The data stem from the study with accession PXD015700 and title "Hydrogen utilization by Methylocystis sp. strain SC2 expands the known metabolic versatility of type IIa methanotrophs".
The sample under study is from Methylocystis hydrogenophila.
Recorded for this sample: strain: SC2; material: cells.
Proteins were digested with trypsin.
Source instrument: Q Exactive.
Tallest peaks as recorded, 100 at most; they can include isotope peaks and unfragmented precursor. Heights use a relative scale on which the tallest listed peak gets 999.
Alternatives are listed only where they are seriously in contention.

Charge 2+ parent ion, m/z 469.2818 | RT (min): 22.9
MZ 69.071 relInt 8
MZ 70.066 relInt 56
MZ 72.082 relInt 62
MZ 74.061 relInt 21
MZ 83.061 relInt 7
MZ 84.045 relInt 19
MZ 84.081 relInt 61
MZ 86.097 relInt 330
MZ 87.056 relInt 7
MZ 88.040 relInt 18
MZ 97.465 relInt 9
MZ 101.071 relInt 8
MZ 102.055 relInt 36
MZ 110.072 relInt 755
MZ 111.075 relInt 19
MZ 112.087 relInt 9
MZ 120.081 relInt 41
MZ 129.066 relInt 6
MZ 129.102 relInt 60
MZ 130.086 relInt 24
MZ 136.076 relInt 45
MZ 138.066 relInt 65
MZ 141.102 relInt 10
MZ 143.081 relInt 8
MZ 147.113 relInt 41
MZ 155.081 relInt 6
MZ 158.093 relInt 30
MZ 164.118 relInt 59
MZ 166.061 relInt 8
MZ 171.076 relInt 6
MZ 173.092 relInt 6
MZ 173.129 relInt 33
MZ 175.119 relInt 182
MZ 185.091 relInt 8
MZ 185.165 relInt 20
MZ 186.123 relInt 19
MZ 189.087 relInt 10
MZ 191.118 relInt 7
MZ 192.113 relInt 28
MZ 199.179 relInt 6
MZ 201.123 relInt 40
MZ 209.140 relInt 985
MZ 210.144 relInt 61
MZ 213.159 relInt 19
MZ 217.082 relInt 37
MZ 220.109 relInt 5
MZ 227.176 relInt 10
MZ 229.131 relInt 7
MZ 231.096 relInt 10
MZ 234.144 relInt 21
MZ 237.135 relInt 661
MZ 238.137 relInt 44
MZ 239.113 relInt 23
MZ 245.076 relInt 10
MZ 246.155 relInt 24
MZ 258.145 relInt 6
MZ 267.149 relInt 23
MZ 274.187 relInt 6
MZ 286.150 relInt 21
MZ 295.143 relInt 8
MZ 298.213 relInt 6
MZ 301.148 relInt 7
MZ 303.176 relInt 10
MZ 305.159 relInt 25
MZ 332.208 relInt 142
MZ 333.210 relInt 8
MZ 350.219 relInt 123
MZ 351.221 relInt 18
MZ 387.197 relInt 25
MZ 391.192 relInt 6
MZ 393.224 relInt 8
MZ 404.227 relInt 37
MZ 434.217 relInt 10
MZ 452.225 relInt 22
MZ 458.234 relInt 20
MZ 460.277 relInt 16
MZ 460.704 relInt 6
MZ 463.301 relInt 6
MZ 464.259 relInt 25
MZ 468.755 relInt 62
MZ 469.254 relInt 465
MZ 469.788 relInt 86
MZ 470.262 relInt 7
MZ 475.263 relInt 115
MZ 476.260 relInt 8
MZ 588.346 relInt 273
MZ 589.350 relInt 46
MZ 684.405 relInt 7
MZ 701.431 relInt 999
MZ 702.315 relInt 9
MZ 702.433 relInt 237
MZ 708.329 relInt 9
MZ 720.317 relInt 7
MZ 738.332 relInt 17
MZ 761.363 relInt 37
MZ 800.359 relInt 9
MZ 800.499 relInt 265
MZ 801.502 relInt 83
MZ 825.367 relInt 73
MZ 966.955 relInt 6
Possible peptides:
#1 HVIIATGAR 99%
Elemental formula: C41H72N14O11
Calculated monoisotopic mass: 936.5505 Da
Backbone bonds with an ion: 8 of 8
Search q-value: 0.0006
Source protein: Dihydrolipoyl dehydrogenase (lpdA, A0A3G8M5E5)
Precursor neutral mass: 936.549 Da
Residues whose order the peaks leave open: none
Ion assignments:
V immonium	72.082
T immonium	74.061
L/I immonium	86.097
internal-GA-CO	101.071
H immonium	110.072
H immonium+i	111.075
R-NH3 immonium	112.087
internal-GA	129.066
internal-AT-H2O	155.081
y1-NH3	158.093
internal-AT	173.092
y1	175.119
internal-VI-CO	185.165
internal-II-CO	199.179
a2	209.140
a2+i	210.144
internal-VI	213.159
internal-II	227.176
y2-NH3	229.131
b2	237.135
b2+i	238.137
y2	246.155
y3-NH3	286.150
internal-IIA	298.213
y3	303.176
b3-H2O	332.208
b3-H2O+i	333.210
b3	350.219
b3+i	351.221
y4-NH3	387.197
y4	404.227
y5-NH3	458.234
parent-H2O²⁺	460.277
b4	463.301
y5	475.263
y6	588.346
y6+i	589.350
y7-NH3	684.405
y7	701.431
y7+i	702.433
y8	800.499
y8+i	801.502